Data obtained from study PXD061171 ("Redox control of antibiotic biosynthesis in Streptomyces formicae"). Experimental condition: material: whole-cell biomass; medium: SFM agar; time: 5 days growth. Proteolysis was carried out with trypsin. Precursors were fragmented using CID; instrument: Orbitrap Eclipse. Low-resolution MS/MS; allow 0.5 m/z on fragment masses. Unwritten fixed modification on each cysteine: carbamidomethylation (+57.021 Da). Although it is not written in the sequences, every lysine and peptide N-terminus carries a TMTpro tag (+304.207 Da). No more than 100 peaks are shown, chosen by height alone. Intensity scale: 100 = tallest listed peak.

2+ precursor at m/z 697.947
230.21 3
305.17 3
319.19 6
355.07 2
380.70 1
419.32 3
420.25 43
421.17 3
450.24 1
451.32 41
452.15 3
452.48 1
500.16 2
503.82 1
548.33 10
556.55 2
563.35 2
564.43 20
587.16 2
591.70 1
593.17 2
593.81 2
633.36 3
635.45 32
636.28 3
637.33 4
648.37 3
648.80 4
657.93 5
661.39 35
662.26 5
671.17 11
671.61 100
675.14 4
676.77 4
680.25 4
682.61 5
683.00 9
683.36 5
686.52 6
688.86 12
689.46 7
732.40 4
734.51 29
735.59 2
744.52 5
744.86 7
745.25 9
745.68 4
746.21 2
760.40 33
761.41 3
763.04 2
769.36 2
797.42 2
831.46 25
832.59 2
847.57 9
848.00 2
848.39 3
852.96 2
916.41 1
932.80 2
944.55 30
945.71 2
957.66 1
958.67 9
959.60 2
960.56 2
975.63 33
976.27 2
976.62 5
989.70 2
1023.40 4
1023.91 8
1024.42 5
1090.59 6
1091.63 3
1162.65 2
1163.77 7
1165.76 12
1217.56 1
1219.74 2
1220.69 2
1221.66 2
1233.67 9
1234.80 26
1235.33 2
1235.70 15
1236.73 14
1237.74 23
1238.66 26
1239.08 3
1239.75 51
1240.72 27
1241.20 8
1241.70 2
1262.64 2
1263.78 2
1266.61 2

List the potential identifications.
DQIVALK, near certain

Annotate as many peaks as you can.
b1+ (420.25), y1+ (451.32), b3+ (661.39), b4+ (760.40), y6+ (975.63), y3+ (635.45), b6+ (944.55), y4+ (734.51), b5+ (831.46), y2+ (564.43), prec-H2O++ (688.86), b2+ (548.33), y6-NH3+ (958.67), y5+ (847.57), b3+ 13C (662.26), a3+ (633.36), y3+ 13C (636.28), y1+ 13C (452.15), b4+ 13C (761.41), b1+ 13C (421.17), b6+ 13C (945.71), b5+ 13C (832.59), y4+ 13C (735.59), y6-NH3+ 13C (959.60)

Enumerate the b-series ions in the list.
b1, b2, b3, b4, b5 and b6.

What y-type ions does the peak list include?
y1, y2, y3, y4, y5 and y6.

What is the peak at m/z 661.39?
The annotation at m/z 661.39 is b3+, which stands for the first 3 residues (DQI), charge 1+.